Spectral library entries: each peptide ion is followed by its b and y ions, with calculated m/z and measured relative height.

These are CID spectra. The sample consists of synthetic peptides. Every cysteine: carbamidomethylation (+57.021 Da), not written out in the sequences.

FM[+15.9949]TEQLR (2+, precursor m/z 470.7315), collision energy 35
175.119 4 y1
273.156 1 y4(2+)
288.203 5 y2
295.111 22 b2
323.680 1 y5(2+)
396.159 4 b3
397.197 5 y6(2+)
416.262 8 y3
525.201 2 b4
545.304 12 y4
646.352 100 y5
653.260 1 b5
766.344 2 b6
793.387 4 y6

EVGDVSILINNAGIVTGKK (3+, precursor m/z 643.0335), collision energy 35
217.142 1 y4(2+)
229.118 1 b2
266.676 1 y5(2+)
286.140 1 b3
323.218 1 y6(2+)
332.229 1 y3
351.729 1 y7(2+)
387.248 1 y8(2+)
401.167 1 b4
433.277 1 y4
444.269 1 y9(2+)
500.235 1 b5
501.291 6 y10(2+)
532.345 1 y5
557.833 13 y11(2+)
587.267 1 b6
614.375 23 y12(2+)
670.917 13 y13(2+)
702.451 1 y7
714.433 100 y14(2+)
763.967 35 y15(2+)
773.488 1 y8
813.435 1 b8
821.480 3 y16(2+)
849.991 24 y17(2+)
887.531 1 y9
899.525 1 y18(2+)
926.519 1 b9
1001.574 1 y10
1040.562 1 b10
1114.658 1 y11
1154.605 1 b11
1227.742 1 y12
1282.664 1 b13
1395.748 1 b14

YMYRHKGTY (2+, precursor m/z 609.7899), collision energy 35
182.081 5 y1
283.129 7 y2
295.111 8 b2
303.156 1 y5(2+)
340.150 3 y3
376.171 1 b5(2+)
381.206 2 y6(2+)
440.218 97 b6(2+)
458.174 3 b3
462.738 28 y7(2+)
468.245 59 y4
468.729 59 b7(2+)
519.253 100 b8(2+)
528.258 74 y8(2+)
605.304 1 y5
614.276 9 b4
751.334 43 b5
761.405 14 y6
879.429 56 b6
924.469 35 y7
936.451 10 b7
1037.499 2 b8
1055.509 3 y8

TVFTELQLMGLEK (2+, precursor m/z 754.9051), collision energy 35
276.155 7 y2
348.192 6 b3
389.239 10 y3
409.726 1 y7(2+)
446.261 84 y4
449.239 4 b4
466.268 1 y8(2+)
530.789 1 y9(2+)
577.301 46 y5
578.282 18 b5
581.313 1 y10(2+)
654.847 100 y11(2+)
690.385 40 y6
691.366 21 b6
704.381 1 y12(2+)
818.444 46 y7
819.425 23 b7
931.528 53 y8
932.509 41 b8
1060.571 24 y9
1063.549 55 b9
1120.571 13 b10
1161.618 32 y10
1233.655 13 b11
1308.687 55 y11
1362.697 15 b12
1407.755 1 y12

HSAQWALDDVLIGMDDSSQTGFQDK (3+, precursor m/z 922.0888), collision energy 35
269.137 4 y4(2+)
341.159 4 b6(2+)
348.172 5 y6(2+)
390.198 17 y3
397.701 9 b7(2+)
412.201 3 y7(2+)
424.194 13 b4
455.214 2 b8(2+)
499.233 12 y9(2+)
512.728 12 b9(2+)
537.267 24 y4
556.746 8 y10(2+)
562.262 43 b10(2+)
594.288 53 y5
610.273 10 b5
614.260 6 y11(2+)
618.804 42 b11(2+)
675.346 90 b12(2+)
679.780 22 y12(2+)
681.310 21 b6
695.336 57 y6
703.857 63 b13(2+)
708.291 26 y13(2+)
764.833 23 y14(2+)
769.377 26 b14(2+)
794.394 21 b7
821.375 12 y15(2+)
823.394 31 y7
826.891 18 b15(2+)
884.404 20 b16(2+)
909.421 48 b8
910.427 100 y8
928.423 8 y17(2+)
985.936 27 y18(2+)
997.458 13 y9
1024.448 15 b9
1035.465 69 b19(2+)
1042.478 3 y19(2+)
1077.997 28 y20(2+)
1085.989 71 b20(2+)
1112.485 4 y10
1114.500 56 b21(2+)
1123.517 69 b10
1171.036 1 y21(2+)
1188.034 83 b22(2+)
1227.512 34 y11
1236.601 46 b11
1252.063 33 b23(2+)
1270.584 6 y23(2+)
1309.577 4 b24(2+)
1314.100 3 y24(2+)
1349.685 67 b12
1358.553 14 y12
1415.574 44 y13
1528.658 8 y14
1855.838 1 y17
1941.865 3 b18

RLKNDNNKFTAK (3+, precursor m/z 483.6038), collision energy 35
147.113 7 y1
160.102 4 y3(2+)
199.647 1 b3(2+)
218.150 1 y2
270.192 14 b2
314.182 11 b5(2+)
319.198 3 y3
354.706 5 y6(2+)
371.204 3 b6(2+)
411.727 44 y7(2+)
428.225 11 b7(2+)
469.241 50 y8(2+)
492.273 8 b8(2+)
512.330 8 b4
526.262 9 y9(2+)
565.807 16 b9(2+)
590.309 16 y10(2+)
594.361 16 y5
616.331 22 b10(2+)
627.357 16 b5
646.852 4 y11(2+)
651.849 100 b11(2+)
708.404 7 y6
741.400 2 b6
822.447 4 y7
855.443 4 b7
937.474 3 y8
983.538 2 b8
1130.607 2 b9

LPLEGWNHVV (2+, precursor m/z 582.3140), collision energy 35
211.144 4 b2
217.155 2 y2
324.228 4 b3
354.214 3 y3
356.182 1 y6(2+)
453.271 8 b4
468.257 3 y4
474.240 67 b8(2+)
477.246 4 y8(2+)
523.775 100 b9(2+)
525.772 39 y9(2+)
654.336 2 y5
696.372 2 b6
711.357 15 y6
810.414 3 b7
840.400 7 y7
947.473 16 b8
953.484 8 y8
1046.542 2 b9
1050.537 3 y9

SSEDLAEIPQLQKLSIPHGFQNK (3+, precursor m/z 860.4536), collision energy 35
261.156 1 y2
297.156 2 y5(2+)
304.114 1 b3
389.214 3 y3
414.212 9 y7(2+)
419.141 9 b4
470.754 2 y8(2+)
514.270 14 y9(2+)
532.225 17 b5
536.283 2 y4
570.812 3 y10(2+)
593.304 10 y5
603.262 12 b6
634.859 6 y11(2+)
720.372 6 b13(2+)
730.363 10 y6
732.305 28 b7
755.430 22 y13(2+)
776.914 11 b14(2+)
819.460 12 y14(2+)
820.430 15 b15(2+)
827.416 89 y7
845.389 32 b8
867.986 33 y15(2+)
876.973 2 b16(2+)
924.528 64 y16(2+)
925.499 45 b17(2+)
940.500 20 y8
942.441 7 b9
989.049 100 y17(2+)
994.028 4 b18(2+)
1022.539 5 b19(2+)
1027.532 16 y9
1070.500 3 b10
1081.110 32 y19(2+)
1096.073 4 b20(2+)
1138.624 21 y20(2+)
1140.616 11 y10
1160.103 3 b21(2+)
1183.584 1 b11
1203.145 9 y21(2+)
1217.124 5 b22(2+)
1246.661 2 y22(2+)
1268.711 5 y11
1396.770 2 y12
1439.738 1 b13
1509.854 1 y13
1639.854 1 b15
1734.965 1 y15
1752.938 3 b16

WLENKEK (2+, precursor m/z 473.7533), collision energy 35
147.113 4 y1
276.155 5 y2
300.171 20 b2
324.172 4 y5(2+)
380.714 4 y6(2+)
404.250 4 y3
429.213 18 b3
518.293 18 y4
543.256 2 b4
647.336 100 y5
671.351 4 b5
760.420 22 y6
800.394 13 b6

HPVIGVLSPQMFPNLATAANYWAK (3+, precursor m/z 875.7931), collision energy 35
284.150 3 y4(2+)
302.184 3 b6(2+)
334.187 3 b3
341.171 4 y5(2+)
358.726 3 b7(2+)
402.242 8 b8(2+)
404.229 20 y3
447.271 3 b4
498.251 4 y9(2+)
504.293 6 b5
514.798 21 b10(2+)
567.293 22 y4
580.318 40 b11(2+)
603.361 11 b6
611.814 7 y11(2+)
653.852 98 b12(2+)
660.341 100 y12(2+)
681.336 37 y5
702.379 18 b13(2+)
716.445 27 b7
733.875 29 y13(2+)
752.373 77 y6
759.400 23 b14(2+)
799.395 9 y14(2+)
803.477 39 b8
815.942 40 b15(2+)
823.410 44 y7
851.461 75 b16(2+)
863.424 9 y15(2+)
900.530 6 b9
901.985 21 b17(2+)
911.951 14 y16(2+)
924.457 50 y8
937.503 56 b18(2+)
955.467 19 y17(2+)
973.022 34 b19(2+)
995.495 54 y9
1012.009 9 y18(2+)
1028.589 17 b10
1030.043 24 b20(2+)
1061.543 3 y19(2+)
1108.579 14 y10
1111.575 52 b21(2+)
1146.596 7 y21(2+)
1159.629 32 b11
1196.130 16 y22(2+)
1222.621 3 y11
1240.133 12 b23(2+)
1244.656 2 y23(2+)
1306.698 53 b12
1319.674 70 y12
1403.750 3 b13
1466.743 6 y13
1517.793 1 b14
1597.783 1 y14

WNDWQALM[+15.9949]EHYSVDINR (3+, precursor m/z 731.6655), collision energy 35
259.140 1 y4(2+)
289.162 1 y2
301.130 7 b2
352.190 1 y6(2+)
402.246 11 y3
416.156 6 b3
502.251 6 y8(2+)
517.273 5 y4
566.773 9 y9(2+)
602.236 6 b4
616.341 5 y5
640.290 42 y10(2+)
664.280 4 b10(2+)
696.832 42 y11(2+)
703.373 17 y6
745.812 1 b11(2+)
789.328 2 b12(2+)
796.380 43 y13(2+)
801.331 2 b6
838.862 1 b13(2+)
866.437 8 y7
889.420 42 y14(2+)
896.375 5 b14(2+)
914.416 4 b7
946.933 100 y15(2+)
1003.955 27 y16(2+)
1009.939 6 b16(2+)
1061.451 1 b8
1132.538 1 y9
1190.494 1 b9
1279.574 1 y10
1392.658 1 y11
1463.695 1 y12